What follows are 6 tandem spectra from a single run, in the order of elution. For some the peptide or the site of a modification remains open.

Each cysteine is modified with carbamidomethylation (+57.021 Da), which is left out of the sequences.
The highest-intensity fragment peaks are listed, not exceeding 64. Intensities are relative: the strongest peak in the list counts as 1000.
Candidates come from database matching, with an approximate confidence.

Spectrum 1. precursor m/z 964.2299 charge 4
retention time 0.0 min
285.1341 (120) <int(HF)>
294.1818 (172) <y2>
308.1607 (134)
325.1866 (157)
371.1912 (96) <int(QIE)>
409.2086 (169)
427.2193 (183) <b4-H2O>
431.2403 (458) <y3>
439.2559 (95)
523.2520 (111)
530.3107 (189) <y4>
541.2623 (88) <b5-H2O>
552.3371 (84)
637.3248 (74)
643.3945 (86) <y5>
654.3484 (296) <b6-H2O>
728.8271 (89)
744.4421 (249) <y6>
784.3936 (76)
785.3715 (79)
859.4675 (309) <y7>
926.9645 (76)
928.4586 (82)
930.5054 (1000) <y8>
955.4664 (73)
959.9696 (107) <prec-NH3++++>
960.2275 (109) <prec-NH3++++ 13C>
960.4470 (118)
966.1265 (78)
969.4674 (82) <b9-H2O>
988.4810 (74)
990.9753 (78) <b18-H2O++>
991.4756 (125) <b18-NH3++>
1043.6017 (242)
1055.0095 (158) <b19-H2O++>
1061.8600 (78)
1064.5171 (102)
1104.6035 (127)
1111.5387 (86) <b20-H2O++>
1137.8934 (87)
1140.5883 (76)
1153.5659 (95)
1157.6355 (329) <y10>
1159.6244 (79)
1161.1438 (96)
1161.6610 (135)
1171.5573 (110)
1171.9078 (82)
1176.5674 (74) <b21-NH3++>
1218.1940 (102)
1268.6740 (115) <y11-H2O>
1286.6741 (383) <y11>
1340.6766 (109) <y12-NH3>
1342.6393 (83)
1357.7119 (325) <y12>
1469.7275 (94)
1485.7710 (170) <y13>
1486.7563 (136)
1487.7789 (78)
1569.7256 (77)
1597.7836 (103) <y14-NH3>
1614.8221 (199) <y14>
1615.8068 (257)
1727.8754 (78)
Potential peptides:
1. ETITNLNNSIAHFGTQEQQIEQAENIADTLVHFK [50%]
2. QTITNLDNSIAHFGTQEQQIEQAENIADTLVHFK [35%]
More than one sequence is compatible with the scan.

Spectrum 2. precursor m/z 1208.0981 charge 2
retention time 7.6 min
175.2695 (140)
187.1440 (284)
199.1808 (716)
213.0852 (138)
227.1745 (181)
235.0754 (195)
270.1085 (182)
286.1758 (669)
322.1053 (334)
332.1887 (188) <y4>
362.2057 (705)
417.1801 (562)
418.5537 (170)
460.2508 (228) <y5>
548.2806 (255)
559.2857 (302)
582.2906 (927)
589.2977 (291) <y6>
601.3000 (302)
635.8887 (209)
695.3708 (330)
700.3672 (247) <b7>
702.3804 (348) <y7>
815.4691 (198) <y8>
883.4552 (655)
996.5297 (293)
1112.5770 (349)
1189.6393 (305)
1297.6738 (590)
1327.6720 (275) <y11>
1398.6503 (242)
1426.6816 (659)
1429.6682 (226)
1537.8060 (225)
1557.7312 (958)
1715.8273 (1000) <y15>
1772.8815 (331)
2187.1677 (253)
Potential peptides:
1. VPDGFAITSEAYWYLLEQGGAK [90%]
Mods: none | Mass error: +0.9 ppm | Intensity explained: 19% | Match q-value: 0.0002
Likely co-fragmented peptide: IISM(+15.99)SPPSSGGTHLIQILNVMENADLSTLGYGASK (3+, m/z 1206.61): b2 = 227.1745, y4 = 362.2057, y6 = 582.2906, y7 = 695.3708, y9 = 883.4552

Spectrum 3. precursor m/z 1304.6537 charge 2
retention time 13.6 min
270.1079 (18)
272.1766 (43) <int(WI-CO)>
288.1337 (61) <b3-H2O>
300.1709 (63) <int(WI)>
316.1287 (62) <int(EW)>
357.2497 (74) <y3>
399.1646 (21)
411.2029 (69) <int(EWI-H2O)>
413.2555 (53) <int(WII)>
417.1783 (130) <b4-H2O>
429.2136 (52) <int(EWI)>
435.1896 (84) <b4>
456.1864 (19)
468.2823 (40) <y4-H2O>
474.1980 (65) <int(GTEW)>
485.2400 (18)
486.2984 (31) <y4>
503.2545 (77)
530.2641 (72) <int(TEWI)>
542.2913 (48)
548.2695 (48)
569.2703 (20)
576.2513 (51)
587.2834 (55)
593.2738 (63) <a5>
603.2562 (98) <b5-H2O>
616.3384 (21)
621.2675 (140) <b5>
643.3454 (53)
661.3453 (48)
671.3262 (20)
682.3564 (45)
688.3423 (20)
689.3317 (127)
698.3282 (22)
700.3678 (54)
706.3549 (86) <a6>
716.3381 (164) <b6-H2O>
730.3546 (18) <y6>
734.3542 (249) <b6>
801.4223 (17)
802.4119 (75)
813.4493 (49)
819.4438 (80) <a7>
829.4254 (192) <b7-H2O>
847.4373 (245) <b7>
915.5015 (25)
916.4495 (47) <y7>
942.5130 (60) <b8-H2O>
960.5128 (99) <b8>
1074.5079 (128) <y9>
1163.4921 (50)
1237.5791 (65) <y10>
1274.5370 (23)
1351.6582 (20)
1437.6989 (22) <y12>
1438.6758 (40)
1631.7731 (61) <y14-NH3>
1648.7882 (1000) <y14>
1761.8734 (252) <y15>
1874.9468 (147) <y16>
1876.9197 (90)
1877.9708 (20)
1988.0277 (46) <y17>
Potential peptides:
1. FGTEWIILPNSLYGTWEDEPIK [55%]
2. FGTEWIILPNSLYGTWEDEPLK [40%]
I/L variants: identical fragment masses.

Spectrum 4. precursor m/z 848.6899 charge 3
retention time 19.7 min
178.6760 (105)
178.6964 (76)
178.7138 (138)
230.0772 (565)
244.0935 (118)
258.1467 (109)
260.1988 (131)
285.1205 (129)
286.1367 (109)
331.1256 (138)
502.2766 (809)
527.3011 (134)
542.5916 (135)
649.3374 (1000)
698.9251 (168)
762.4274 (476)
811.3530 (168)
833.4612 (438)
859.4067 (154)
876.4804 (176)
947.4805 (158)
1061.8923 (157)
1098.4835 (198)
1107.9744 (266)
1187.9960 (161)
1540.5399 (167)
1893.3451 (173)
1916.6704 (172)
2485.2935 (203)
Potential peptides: none found

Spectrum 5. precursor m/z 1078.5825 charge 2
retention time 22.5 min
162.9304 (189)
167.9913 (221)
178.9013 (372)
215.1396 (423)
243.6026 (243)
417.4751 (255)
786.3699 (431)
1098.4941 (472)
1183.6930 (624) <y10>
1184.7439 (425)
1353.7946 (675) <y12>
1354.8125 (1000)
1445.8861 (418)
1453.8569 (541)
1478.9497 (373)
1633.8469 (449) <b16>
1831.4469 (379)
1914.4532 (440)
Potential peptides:
1. TVCGLGTNGLNKIFASFTKK [60%]

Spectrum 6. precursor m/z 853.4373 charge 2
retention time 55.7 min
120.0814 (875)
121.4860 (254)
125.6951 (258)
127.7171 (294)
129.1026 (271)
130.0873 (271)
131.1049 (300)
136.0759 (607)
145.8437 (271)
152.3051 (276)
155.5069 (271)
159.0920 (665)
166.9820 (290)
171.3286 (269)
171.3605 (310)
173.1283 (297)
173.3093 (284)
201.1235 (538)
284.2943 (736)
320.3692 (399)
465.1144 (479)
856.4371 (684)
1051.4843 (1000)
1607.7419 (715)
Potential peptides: no confident match

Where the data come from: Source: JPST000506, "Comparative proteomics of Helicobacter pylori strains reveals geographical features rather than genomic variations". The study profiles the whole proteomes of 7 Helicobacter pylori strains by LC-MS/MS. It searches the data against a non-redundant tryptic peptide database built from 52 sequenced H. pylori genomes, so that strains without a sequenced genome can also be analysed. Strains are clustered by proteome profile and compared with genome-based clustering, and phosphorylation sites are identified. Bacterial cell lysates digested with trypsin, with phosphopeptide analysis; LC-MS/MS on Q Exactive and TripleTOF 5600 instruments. Conditions of this sample: organism: Helicobacter pylori. Enzymatic digestion was performed using trypsin.